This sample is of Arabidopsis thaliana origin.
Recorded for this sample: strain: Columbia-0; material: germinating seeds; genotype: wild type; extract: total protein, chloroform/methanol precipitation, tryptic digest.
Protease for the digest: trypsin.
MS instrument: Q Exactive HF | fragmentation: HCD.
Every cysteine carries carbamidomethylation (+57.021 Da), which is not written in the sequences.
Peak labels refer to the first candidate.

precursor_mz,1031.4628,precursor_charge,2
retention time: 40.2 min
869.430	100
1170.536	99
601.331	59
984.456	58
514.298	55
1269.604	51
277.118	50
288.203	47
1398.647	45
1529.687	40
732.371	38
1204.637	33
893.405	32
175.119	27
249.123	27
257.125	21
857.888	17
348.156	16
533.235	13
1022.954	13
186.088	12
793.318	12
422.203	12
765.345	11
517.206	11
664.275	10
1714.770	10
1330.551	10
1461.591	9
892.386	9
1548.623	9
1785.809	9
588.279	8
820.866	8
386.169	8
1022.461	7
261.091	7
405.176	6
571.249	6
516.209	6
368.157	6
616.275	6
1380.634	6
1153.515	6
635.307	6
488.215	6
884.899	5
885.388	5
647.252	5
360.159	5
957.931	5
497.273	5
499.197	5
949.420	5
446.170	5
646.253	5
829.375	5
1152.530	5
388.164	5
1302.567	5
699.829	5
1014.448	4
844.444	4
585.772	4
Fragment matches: 175.119 [y1] | 186.088 [int GQ] | 249.123 [a2] | 257.125 [int AGQ] | 261.091 [int ME] | 277.118 [b2] | 288.203 [y2] | 348.156 [b3] | 360.159 [int MEV] | 386.169 [int EAGQ] | 388.164 [int AGQM] | 405.176 [b4] | 446.170 [int GQME] | 488.215 [int QMEV] | 497.273 [y4-17] | 514.298 [y4] | 516.209 [b5-17] | 533.235 [b5] | 585.772 [y9^2] | 601.331 [y5] | 635.307 [y10^2] | 647.252 [b6-17] | 664.275 [b6] | 699.829 [y11^2] | 732.371 [y6] | 765.345 [y12^2] | 793.318 [b7] | 820.866 [y13-17^2] | 829.375 [y13^2] | 857.888 [y14^2] | 869.430 [y7] | 884.899 [y15-17^2] | 892.386 [b8] | 893.405 [y15^2] | 949.420 [y16-17^2] | 957.931 [y16^2] | 984.456 [y8] | 1022.461 [parent-18^2] | 1022.954 [parent-17^2] | 1152.530 [y9-18] | 1153.515 [y9-17] | 1170.536 [y9] | 1269.604 [y10] | 1330.551 [b11] | 1380.634 [y11-18] | 1398.647 [y11] | 1461.591 [b12] | 1529.687 [y12] | 1548.623 [b13] | 1714.770 [y14] | 1785.809 [y15]
Interpretation: FEAGQMEVWDHMSPELR (confidence 0.99)
Mods: none; Calculated monoisotopic mass: 2060.9084 Da; Error: +1.3 ppm; Backbone bonds with an ion: 15 of 16; Residues the ladder does not order: P14-E15